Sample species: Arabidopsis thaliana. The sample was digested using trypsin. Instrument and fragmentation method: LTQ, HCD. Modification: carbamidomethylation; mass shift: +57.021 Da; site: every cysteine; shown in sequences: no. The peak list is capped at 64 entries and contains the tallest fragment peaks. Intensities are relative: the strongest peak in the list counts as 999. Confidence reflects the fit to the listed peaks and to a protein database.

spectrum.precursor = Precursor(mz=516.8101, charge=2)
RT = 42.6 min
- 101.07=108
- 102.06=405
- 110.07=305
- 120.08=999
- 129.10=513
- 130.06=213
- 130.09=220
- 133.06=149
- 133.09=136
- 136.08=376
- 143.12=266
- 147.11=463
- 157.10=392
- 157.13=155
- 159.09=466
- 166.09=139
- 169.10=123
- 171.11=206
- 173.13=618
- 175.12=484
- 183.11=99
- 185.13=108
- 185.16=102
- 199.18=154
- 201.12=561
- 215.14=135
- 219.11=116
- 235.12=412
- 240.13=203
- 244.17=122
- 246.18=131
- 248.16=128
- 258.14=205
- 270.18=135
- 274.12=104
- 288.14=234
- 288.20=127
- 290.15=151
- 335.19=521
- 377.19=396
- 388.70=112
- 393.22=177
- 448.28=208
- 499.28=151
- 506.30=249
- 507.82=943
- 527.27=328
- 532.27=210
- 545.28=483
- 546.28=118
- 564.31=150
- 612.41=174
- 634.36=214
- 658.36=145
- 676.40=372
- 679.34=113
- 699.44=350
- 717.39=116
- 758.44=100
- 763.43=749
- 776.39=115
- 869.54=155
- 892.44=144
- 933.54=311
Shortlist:
- VGLSGILM[Oxidation]VK (firm)
Formula: C46H85N11O13S
Theoretical neutral mass: 1031.6049 Da
Precursor mass error: +0.7 ppm
Intensity explained: 27%
Bond coverage: 8 of 9
Fragment ions: {"y1": 147.11, "y2": 246.18, "y3": 393.22, "y4": 506.30, "y6": 676.40, "y7": 763.43, "y9": 933.54, "b2": 157.10, "b3": 270.18, "y1-NH3": 130.09, "y7-CH4SO": 699.44, "y9-CH4SO": 869.54, "a2": 129.10, "int GLS-H2O": 240.13, "int GLS": 258.14}
Likely also present: HPAAPALEEWISTK (3+), giving b2 235.12, y2 248.16, y3 335.19, b4 377.19, y4 448.28, b6 545.28, y5 634.36, y7 892.44